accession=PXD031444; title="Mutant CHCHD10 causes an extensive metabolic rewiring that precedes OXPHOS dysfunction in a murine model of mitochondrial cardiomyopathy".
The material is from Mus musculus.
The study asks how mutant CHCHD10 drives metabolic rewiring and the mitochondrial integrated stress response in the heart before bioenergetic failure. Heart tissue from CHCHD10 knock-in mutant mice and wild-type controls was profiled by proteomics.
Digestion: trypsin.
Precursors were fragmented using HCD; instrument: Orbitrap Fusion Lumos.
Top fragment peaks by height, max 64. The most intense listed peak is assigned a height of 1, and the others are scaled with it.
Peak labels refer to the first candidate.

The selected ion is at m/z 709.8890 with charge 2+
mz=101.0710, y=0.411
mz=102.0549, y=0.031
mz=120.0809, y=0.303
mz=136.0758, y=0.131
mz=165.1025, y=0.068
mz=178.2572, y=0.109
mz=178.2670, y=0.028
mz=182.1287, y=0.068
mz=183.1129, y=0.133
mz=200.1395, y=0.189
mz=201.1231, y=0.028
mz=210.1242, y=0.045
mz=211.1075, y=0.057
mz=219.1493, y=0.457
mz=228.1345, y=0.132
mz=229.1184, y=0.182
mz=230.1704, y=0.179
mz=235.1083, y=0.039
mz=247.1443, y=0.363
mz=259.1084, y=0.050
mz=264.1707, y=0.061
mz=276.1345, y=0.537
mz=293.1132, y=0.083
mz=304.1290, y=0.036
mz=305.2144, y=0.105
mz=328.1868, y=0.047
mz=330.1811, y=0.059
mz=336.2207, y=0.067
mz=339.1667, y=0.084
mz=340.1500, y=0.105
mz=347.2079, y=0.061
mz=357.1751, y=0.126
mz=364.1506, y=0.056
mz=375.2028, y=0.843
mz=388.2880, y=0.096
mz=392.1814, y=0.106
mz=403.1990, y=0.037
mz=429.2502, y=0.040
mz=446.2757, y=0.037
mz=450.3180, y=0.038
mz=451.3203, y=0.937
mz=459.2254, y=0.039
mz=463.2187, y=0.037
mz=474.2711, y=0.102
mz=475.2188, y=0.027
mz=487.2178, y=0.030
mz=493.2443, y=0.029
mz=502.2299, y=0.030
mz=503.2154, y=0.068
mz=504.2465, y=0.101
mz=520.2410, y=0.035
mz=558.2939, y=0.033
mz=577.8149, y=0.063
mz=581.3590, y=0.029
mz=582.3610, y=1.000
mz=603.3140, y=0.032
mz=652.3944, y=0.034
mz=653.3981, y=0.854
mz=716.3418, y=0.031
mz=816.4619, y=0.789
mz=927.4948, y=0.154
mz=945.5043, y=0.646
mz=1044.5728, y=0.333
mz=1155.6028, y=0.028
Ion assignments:
451.32: y1 +K[+304.2071]
582.36: y2 +M
653.40: y3 +A
816.46: y4 +Y
945.50: y5 +E
1044.57: y6 +V
247.14: b2 +VF
375.20: b3 +Q
474.27: b4 +V
603.31: b5 +E
927.49: y5-H2O
1155.60: y7-NH3
577.81: y7-H2O(2+)
219.15: a2
347.21: a3
446.28: a4
200.14: internal QV-CO
201.12: internal VE-CO
211.11: internal VE-H2O
228.13: internal QV
229.12: internal VE
235.11: internal YA
276.13: internal FQ
293.11: internal EY
339.17: internal QVE-H2O
357.18: internal QVE
364.15: internal EYA
392.18: internal VEY
463.22: internal VEYA
504.25: internal FQVE
520.24: internal QVEY
101.07: imm(Q)
102.05: imm(E)
120.08: imm(F)
136.08: imm(Y)
305.21: cleaved tag
Suggested sequence: VFQVEYAMK[+304.2071] (firm)
Elemental formula: C60[13C]7H104N12[15N]2O17S
Monoisotopic mass: 1417.7600 Da
Share of listed intensity explained: 85%
Protein: Proteasome subunit alpha type-3 (Psma3, O70435)
Residues: 21-29
Species: Mus musculus